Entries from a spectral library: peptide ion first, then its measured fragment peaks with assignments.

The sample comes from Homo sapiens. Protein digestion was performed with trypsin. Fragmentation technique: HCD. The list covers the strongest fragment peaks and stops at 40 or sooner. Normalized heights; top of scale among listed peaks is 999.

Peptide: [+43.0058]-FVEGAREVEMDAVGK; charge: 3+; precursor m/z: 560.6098
102.056 : 92 <imm(E)>
120.082 : 999 <imm(F)>
129.103 : 275 <y1-H2O>
130.087 : 110 <y1-NH3>
147.113 : 213 <y1>
163.088 : 700 <a1>
175.109 : 82
183.150 : 63
186.125 : 111 <y2-H2O>
191.083 : 611 <b1>
197.130 : 61
201.125 : 72 <int. VE-CO>
204.135 : 579 <y2>
215.141 : 252
219.151 : 324
229.120 : 70 <int. VE>
243.135 : 264
244.167 : 142
245.130 : 75
247.147 : 109
258.110 : 64 <int. EGA>
290.152 : 96 <b2>
303.205 : 123 <y3>
374.242 : 140 <y4>
390.201 : 104
434.774 : 108
503.287 : 115
616.373 : 78
617.371 : 94
620.310 : 63 <y6>
631.317 : 301 <y12²⁺>
642.320 : 70
686.828 : 92 <y13-H2O²⁺>
695.839 : 655 <y13²⁺>
745.375 : 350 <y14²⁺>
746.392 : 163
888.385 : 64
1017.434 : 95
1088.468 : 85
1187.542 : 123
Estimated confidence: very high, 99%